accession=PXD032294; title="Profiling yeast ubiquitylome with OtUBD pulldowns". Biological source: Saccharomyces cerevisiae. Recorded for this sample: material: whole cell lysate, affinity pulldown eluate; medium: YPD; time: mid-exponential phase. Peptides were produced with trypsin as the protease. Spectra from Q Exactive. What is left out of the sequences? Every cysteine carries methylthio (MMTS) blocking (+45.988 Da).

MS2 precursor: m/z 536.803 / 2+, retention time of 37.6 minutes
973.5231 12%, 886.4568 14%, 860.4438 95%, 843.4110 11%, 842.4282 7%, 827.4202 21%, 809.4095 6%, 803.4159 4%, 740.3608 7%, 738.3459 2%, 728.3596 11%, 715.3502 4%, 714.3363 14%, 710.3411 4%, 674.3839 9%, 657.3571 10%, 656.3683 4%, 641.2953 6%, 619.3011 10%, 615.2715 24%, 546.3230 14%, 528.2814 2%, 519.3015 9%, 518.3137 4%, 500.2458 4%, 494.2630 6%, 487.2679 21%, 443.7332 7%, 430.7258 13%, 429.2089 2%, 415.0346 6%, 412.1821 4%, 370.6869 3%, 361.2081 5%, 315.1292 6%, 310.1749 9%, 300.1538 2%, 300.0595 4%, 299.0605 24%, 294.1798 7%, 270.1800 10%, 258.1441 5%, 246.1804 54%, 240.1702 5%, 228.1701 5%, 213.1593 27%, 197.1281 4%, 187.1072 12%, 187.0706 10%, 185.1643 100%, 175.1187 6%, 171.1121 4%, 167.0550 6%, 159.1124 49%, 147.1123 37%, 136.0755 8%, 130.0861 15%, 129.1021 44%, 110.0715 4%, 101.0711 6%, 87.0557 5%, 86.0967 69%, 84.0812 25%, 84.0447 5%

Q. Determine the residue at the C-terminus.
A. Lysine (K)

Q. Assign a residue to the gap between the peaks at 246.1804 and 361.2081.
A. Subtraction gives 115.0277, which matches the residue mass of aspartate (D) (115.0269).

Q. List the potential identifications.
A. VLGEQGKDVK [0.99]

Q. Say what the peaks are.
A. 84.0447 is Imm-E-H2O; 84.0812 is Imm-K-NH3; 86.0967 is Imm-L/I; 101.0711 is Imm-Q; 129.1021 is y1-H2O+; 130.0861 is y1-NH3+; 147.1123 is y1+; 171.1121 is internal-LG; 185.1643 is a2+; 187.0706 is internal-GE; 213.1593 is b2+; 228.1701 is y2-H2O+; 246.1804 is y2+; 270.1800 is b3+; 300.1538 is internal-LGE; 315.1292 is internal-GEQ; 361.2081 is y3+; 429.2089 is internal-QGKD; 430.7258 is y8++; 487.2679 is y9++; 546.3230 is y5+; 656.3683 is y6-H2O+; 657.3571 is y6-NH3+; 674.3839 is y6+; 803.4159 is y7+; 809.4095 is b8-H2O+; 827.4202 is b8+; 842.4282 is y8-H2O+; 843.4110 is y8-NH3+; 860.4438 is y8+; 973.5231 is y9+

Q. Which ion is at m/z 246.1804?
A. That's y2+ at m/z 246.1804, in other words the last 2 residues (VK), charge 1+.

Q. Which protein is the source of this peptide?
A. Pyruvate kinase 1 (CDC19, P00549), residues 227 to 236.

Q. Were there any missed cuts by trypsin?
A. Uncut after K7; total 1.